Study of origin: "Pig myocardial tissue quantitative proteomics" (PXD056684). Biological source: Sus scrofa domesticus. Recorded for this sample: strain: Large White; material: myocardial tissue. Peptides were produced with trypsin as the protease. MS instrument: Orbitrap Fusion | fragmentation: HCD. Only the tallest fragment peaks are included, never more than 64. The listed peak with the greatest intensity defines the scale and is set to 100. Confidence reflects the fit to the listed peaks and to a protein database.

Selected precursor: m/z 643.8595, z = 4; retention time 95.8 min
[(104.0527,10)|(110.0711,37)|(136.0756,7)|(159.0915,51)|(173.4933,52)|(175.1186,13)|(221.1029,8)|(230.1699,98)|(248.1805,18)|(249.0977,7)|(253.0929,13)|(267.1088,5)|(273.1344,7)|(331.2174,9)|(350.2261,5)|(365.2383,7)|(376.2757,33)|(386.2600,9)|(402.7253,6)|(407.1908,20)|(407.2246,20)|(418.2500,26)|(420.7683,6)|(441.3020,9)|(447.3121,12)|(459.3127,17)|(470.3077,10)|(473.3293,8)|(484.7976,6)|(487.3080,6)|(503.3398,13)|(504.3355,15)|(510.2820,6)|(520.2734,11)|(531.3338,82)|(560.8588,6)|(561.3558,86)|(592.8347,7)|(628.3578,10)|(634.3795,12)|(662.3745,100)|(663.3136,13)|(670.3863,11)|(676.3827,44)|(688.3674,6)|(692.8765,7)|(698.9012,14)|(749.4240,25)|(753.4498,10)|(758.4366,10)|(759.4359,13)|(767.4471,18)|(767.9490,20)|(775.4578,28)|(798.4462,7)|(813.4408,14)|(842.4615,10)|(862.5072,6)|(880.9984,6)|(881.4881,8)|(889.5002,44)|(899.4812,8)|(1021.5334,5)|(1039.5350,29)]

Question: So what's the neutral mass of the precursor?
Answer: Evaluating 4 × (m/z − 1.00728) gives 2571.409 Da.

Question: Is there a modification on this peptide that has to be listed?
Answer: Yes. Mods: a TMT 6/10/11-plex tag on the N-terminus, a TMT 6/10/11-plex tag on K9 and a TMT 6/10/11-plex tag on K17.

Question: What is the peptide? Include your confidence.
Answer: [TMT6plex]-TSLMLNWTK[TMT6plex]PEHDGGAK[TMT6plex] - 99%

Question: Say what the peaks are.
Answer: b(4) (662.3745); intact tag (230.1699); y(4) (561.3558); b(3) (531.3338); immonium W (159.0915); b(6) (889.5002); y(5) (676.3827); immonium H (110.0711); y(1) (376.2757); y(8) (1039.5350); b(5) (775.4578); b(2) (418.2500); y(10)^2 (749.4240); b(9)^2 isotope (767.9490); y(6)^2 (407.2246); b(9)^2 (767.4471); internal-TK[TMT6plex] (459.3127); y(3) (504.3355); y(6) (813.4408); y(9)^2 (698.9012); internal-HD (253.0929); internal-NWTK[TMT6plex] (759.4359); a(3) (503.3398); y(2) (447.3121); a(4) (634.3795); y(8)^2 (520.2734); b(9)-H2O^2 (758.4366); immonium M (104.0527); y(11)^2 (842.4615); b(1) (331.2174); internal-TK[TMT6plex]-H2O (441.3020); y(12)^2 (899.4812); internal-EH-H2O (249.0977); y(3)-NH3 (487.3080); internal-EH (267.1088)